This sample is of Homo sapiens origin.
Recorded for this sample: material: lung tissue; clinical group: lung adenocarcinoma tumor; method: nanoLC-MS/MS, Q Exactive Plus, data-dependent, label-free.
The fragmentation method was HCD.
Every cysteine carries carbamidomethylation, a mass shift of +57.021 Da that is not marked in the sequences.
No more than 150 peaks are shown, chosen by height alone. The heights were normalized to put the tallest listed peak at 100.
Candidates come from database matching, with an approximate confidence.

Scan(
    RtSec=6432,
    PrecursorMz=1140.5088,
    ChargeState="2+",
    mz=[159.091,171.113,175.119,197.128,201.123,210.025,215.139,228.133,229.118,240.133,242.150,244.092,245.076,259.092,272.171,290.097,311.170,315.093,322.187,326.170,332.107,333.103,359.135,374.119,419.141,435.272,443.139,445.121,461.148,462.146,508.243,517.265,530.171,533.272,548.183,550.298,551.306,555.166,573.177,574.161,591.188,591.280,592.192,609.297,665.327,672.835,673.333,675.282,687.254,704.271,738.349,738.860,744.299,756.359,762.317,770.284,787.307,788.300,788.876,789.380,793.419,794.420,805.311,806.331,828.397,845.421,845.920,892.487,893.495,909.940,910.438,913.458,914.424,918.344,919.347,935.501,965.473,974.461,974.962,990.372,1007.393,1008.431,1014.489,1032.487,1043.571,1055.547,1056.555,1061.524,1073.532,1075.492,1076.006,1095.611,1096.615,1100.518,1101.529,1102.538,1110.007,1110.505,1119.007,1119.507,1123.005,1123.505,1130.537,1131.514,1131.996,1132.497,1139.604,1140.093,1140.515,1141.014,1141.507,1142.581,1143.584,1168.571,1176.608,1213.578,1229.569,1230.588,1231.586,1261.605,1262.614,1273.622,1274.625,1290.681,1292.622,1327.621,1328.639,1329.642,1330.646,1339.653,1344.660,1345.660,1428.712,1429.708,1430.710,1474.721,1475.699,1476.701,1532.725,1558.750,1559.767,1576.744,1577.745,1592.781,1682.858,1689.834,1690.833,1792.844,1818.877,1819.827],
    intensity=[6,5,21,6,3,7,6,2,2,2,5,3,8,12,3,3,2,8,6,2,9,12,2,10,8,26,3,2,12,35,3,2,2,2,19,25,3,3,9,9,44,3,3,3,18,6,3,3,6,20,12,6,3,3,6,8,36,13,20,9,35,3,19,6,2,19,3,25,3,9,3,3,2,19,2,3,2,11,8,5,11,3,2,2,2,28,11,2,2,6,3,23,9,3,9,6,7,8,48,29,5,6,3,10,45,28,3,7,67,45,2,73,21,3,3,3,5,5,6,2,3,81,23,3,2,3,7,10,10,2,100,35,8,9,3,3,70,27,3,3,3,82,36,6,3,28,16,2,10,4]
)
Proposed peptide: (carb)-SSDEELTMAMSYVKDDIFR
Assignment confidence: 99%
Formula: C96H150N24O36S2
Calculated monoisotopic mass: 2279.0086 Da
Precursor error: -2.4 ppm
Bond coverage: 17 of 18
From protein: Sequestosome-1 (SQSTM1, Q13501)
Protein positions: 78-96
Taxon: Homo sapiens
Measured neutral mass: 2279.003 Da
Assigned peaks: [(1344.660, "y11"), (1576.744, "y13"), (1273.622, "y10"), (1142.581, "y9"), (1475.699, "y12"), (1140.515, "precursor(2+)"), (1131.996, "precursor-17(2+)"), (1141.014, "precursor(2+) iso1"), (591.188, "b5"), (1577.745, "y13 iso1"), (787.307, "b7-18"), (462.146, "b4"), (1345.660, "y11 iso1"), (793.419, "y6"), (1132.497, "precursor-17(2+) iso1"), (1689.834, "y14"), (1055.547, "y8"), (1476.701, "y12 iso1"), (435.272, "y3"), (550.298, "y4"), (892.487, "y7"), (1274.625, "y10 iso1"), (175.119, "y1"), (1143.584, "y9 iso1"), (704.271, "b6"), (788.876, "y13(2+)"), (805.311, "b7"), (918.344, "b8-18"), (845.421, "y14(2+)"), (665.327, "y5"), (1690.833, "y14 iso1"), (259.092, "EE internal"), (333.103, "b3"), (461.148, "SDEE internal"), (738.349, "y12(2+)"), (1007.393, "b9"), (1056.555, "y8 iso1"), (974.461, "y16(2+)"), (1818.877, "y15"), (1131.514, "precursor-18(2+)"), (374.119, "DEE internal"), (332.107, "SDE internal"), (909.940, "y15(2+)"), (789.380, "y13(2+) iso1"), (573.177, "b5-18"), (245.076, "DE internal"), (974.962, "y16(2+) iso1"), (315.093, "b3-18"), (322.187, "y2"), (197.128, "LT-18 internal"), (215.139, "LT internal"), (1075.492, "y18(2+)"), (672.835, "y11(2+)"), (592.192, "b5 iso1"), (201.123, "DI-28 internal"), (845.920, "y14(2+) iso1"), (1327.621, "y11-17"), (673.333, "y11(2+) iso1"), (794.420, "y6 iso1"), (910.438, "y15(2+) iso1"), (1558.750, "y13-18"), (1559.767, "y13-18 iso1"), (551.306, "y4 iso1"), (893.495, "y7 iso1"), (533.272, "y4-17"), (229.118, "DI internal"), (919.347, "b8-18 iso1"), (1141.507, "precursor(2+) iso2")]